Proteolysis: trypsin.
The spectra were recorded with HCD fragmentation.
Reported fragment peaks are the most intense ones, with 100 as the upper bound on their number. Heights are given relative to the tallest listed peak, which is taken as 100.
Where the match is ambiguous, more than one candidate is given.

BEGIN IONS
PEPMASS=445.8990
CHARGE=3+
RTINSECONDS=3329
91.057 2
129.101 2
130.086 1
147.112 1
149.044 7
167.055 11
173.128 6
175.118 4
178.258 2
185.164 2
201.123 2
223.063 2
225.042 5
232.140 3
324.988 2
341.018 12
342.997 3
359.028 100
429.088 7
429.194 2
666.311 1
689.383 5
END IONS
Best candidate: LVAADSIEDM[+15.9949]KK (weak, 60%)
Measured neutral mass: 1334.675 Da
Fragment ions: 147.112 (y1), 666.311 (y5), 129.101 (y1-H2O), 130.086 (y1-NH3), 185.164 (a2)